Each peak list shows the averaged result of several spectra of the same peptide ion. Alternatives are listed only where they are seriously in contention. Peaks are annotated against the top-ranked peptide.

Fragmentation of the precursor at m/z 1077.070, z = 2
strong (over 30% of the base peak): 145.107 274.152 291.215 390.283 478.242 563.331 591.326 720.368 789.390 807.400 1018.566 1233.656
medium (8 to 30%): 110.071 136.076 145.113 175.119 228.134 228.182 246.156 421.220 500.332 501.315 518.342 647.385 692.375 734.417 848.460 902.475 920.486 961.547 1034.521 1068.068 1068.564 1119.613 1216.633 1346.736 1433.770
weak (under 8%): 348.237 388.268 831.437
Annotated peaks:
y1+ +K[iTRAQ4plex] 291.215
y2+ +V 390.283
y3+ +Q 518.342
y4+ +E 647.385
y5+ +S 734.417
y6+ +N 848.460
y7+ +L 961.547
y8+ +G 1018.566
y9+ +T 1119.613
y10+ +N 1233.656
y11+ +I 1346.736
y12+ +S 1433.770
b1+ +[iTRAQ4plex]-E 274.152
b2+ +F 421.220
b3+ +G 478.242
b4+ +L 591.326
b5+ +E 720.368
b6+ +S 807.400
b7+ +I 920.486
b8+ +N 1034.521
y3-H2O+ 500.332
y3-NH3+ 501.315
y6-NH3+ 831.437
y10-NH3+ 1216.633
b6-H2O+ 789.390
b7-H2O+ 902.475
a1+ 246.156
a4+ 563.331
a5+ 692.375
precursor-H2O++ 1068.068
precursor-NH3++ 1068.564
IN internal 228.134
cleaved tag 145.107
Plausible peptides: {"[iTRAQ4plex]-EFGLESINTGLNSEQVK[iTRAQ4plex]": "99%"}
Formula: C88[13C]6H153N23[15N]2O32 | Explained intensity: 94% | Backbone bonds with an ion: 16 of 16 | Source protein: P-type sodium-transporting ATPase4 (ATP4, A0A143ZZK9) | Order not shown by the fragments: none

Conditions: The sample comes from Plasmodium falciparum. Fragmentation = HCD.